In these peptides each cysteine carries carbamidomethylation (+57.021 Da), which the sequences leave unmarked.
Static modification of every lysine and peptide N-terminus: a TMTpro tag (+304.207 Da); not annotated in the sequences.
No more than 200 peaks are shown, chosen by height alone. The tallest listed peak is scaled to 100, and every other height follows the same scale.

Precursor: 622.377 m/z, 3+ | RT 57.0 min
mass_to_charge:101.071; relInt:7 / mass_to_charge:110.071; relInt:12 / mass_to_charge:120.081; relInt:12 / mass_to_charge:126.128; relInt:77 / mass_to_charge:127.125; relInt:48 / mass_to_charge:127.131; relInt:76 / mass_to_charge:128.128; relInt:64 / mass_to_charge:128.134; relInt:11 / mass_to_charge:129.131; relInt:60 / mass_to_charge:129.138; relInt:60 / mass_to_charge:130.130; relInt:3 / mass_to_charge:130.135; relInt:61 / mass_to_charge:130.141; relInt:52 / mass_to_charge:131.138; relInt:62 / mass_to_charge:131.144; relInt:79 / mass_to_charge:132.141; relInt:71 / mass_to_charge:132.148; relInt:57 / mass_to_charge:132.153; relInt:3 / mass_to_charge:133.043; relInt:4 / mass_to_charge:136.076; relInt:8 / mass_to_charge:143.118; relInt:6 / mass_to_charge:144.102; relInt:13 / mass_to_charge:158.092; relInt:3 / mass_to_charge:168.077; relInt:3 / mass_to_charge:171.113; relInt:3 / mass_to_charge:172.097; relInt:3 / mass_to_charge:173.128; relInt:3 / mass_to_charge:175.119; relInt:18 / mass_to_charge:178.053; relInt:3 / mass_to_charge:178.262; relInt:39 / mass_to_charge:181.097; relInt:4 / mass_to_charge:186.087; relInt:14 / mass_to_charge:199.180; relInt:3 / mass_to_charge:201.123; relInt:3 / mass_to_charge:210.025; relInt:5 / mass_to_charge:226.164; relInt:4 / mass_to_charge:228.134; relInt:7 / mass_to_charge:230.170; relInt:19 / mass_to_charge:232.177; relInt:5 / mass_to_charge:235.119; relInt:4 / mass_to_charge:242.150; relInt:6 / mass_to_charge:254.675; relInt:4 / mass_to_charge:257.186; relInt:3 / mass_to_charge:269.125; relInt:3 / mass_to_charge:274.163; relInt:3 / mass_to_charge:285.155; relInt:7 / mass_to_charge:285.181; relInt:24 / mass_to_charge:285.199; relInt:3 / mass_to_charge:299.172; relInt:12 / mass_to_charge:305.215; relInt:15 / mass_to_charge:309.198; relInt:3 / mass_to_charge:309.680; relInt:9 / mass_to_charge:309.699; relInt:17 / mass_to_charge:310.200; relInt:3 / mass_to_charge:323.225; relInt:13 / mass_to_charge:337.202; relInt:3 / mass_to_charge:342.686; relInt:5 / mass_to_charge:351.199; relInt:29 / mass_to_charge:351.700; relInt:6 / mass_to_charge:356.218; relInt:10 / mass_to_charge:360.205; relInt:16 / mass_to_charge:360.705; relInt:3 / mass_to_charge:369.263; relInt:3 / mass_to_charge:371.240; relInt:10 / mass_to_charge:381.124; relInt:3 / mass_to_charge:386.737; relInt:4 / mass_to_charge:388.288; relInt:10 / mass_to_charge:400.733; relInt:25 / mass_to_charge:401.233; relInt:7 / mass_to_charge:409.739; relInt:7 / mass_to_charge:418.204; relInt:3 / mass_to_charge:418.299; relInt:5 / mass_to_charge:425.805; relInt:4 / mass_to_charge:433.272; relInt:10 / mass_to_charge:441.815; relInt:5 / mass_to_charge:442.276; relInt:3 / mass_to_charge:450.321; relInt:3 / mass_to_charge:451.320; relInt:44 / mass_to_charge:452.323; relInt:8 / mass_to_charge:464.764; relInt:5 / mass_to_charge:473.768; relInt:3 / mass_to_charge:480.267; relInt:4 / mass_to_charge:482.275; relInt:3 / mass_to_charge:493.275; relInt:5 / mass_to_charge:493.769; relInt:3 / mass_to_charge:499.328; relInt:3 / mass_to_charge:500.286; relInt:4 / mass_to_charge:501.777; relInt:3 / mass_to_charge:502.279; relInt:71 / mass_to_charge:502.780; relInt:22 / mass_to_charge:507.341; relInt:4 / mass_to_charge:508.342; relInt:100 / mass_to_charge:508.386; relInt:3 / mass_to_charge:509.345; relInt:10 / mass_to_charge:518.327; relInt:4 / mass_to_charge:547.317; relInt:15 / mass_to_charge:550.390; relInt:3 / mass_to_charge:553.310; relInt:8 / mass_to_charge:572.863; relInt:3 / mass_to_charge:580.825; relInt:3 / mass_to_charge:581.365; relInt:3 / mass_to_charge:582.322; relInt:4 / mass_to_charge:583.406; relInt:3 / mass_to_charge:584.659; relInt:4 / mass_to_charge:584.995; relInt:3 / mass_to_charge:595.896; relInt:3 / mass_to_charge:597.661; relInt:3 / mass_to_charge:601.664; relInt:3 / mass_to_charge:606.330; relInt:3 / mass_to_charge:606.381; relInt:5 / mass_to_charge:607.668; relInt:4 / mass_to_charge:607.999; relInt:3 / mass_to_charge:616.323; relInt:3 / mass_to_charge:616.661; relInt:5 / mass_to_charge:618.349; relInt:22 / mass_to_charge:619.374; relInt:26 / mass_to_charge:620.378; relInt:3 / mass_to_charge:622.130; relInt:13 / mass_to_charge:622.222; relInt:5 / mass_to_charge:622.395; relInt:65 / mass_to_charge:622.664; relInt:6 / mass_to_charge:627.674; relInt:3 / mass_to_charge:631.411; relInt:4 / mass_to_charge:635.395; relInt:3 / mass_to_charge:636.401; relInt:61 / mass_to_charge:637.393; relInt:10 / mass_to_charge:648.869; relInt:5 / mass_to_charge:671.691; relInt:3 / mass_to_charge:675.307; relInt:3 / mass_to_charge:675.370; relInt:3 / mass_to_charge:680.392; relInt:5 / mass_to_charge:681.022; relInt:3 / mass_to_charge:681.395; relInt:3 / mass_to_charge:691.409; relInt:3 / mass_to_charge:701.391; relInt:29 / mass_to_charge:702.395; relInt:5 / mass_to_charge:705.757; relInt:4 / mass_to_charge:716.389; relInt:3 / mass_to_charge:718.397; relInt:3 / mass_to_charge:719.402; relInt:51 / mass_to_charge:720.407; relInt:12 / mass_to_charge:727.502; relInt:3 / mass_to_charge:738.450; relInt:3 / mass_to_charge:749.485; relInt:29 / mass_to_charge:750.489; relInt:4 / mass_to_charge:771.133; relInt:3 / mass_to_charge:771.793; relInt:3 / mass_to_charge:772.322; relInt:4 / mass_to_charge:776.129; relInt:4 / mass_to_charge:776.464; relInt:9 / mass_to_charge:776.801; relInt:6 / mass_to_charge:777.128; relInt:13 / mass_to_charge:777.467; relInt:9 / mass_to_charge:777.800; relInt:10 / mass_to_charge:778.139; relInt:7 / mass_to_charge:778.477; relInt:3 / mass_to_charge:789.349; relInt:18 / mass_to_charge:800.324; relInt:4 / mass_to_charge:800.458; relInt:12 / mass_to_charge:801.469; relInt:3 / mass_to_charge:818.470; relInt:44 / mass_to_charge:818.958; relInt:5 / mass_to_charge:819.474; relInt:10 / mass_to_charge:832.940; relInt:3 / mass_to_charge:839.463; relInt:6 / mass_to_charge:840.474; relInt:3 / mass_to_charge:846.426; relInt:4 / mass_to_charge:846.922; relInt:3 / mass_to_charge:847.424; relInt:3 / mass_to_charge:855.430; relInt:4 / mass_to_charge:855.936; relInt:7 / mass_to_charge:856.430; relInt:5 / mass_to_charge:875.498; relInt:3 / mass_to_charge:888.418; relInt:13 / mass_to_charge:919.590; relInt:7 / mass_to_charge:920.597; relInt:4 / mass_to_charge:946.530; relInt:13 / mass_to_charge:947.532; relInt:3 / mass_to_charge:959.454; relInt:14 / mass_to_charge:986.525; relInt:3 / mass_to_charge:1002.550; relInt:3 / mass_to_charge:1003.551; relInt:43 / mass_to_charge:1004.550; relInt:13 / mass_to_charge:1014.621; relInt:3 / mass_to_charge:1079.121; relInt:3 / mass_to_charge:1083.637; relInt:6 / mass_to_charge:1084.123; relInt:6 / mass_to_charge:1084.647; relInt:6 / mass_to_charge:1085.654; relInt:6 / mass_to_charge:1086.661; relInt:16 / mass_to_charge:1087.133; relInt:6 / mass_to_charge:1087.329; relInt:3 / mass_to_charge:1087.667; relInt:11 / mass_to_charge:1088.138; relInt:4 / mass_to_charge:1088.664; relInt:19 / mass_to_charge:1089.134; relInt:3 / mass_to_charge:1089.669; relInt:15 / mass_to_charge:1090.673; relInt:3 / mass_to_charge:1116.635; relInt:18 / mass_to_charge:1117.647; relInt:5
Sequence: QNATVQGLIQGK 0.99
Mods: only the fixed ones
Elemental formula: C69[13C]14H143N19[15N]4O24
Calculated monoisotopic mass: 1864.1027 Da
Intensity explained: 59%
Backbone bonds with an ion: 11 of 11
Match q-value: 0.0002
Protein: Titin (Ttn, A2ASS6)
Residues: 18462-18473
Observed mass: 1864.109 Da
Identified fragments:
mz,ion
508.342,y2
131.144,reporter
126.128,reporter
127.131,reporter
132.141,reporter
128.128,reporter
131.138,reporter
636.401,y3
130.135,reporter
129.138,reporter
129.131,reporter
132.148,reporter
130.141,reporter
719.402,b4
127.125,reporter
818.470,b5
451.320,y1
1003.551,b7
749.485,y4
701.391,b4-H2O
619.374,y3-NH3
618.349,b3
1116.635,b8
305.215,tag ion
547.317,b2
186.087,int NA
1004.550,b7 iso1
946.530,b6
299.172,int QGL
720.407,b4 iso1
800.458,b5-H2O
128.134,reporter
509.345,y2 iso1
433.272,b1
819.474,b5 iso1
452.323,y1 iso1
285.155,int VQG
919.590,y6
228.134,int VQ
101.071,imm Q
242.150,int IQ
143.118,int GL-CO
702.395,b4-H2O iso1
1117.647,b8 iso1
750.489,y4 iso1
254.675,y2++
226.164,y1++
920.597,y6 iso1
158.092,int NA-CO
130.130,reporter
173.128,int TV-CO
947.532,b6 iso1
132.153,reporter
620.378,y3-NH3 iso1
801.469,b5-H2O iso1
986.525,b7-NH3
201.123,int TV
691.409,a4
171.113,int GL

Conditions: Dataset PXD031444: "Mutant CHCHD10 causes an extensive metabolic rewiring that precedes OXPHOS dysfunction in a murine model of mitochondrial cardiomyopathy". Organism(s): Mus musculus. Sample details: material: heart. Cleavage enzyme: trypsin. Measured on Orbitrap Fusion Lumos (HCD).